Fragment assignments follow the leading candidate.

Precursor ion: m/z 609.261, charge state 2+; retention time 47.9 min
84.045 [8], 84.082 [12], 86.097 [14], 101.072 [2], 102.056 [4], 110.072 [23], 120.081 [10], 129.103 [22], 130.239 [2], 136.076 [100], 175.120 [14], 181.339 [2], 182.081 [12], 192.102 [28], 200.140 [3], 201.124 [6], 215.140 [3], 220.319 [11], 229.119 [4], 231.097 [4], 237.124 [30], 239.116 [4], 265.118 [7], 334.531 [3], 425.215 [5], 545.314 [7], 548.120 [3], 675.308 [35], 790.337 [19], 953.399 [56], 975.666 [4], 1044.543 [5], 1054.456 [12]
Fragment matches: 175.120 [y(1)] | 425.215 [y(3)] | 675.308 [y(5)] | 790.337 [y(6)] | 953.399 [y(7)] | 1054.456 [y(8)] | 265.118 [b(2)] | 237.124 [a(2)] | 136.076 [imm. Y]
Top candidate: YTYDSYYSR - 99%
Modified residues: none
Molecular formula: C56H72N12O19
Matched intensity: 58%
From protein: NK-tumor recognition protein (NKTR, P30414)
Residues: 1402-1410
Neutral mass: 1216.507 Da

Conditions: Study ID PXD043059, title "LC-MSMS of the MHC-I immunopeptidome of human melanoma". Material from Homo sapiens was analysed. Sample details: extract: MHC class I immunoprecipitated peptides. The peptides were measured without protease digestion. What were the spectra measured on? orbitrap.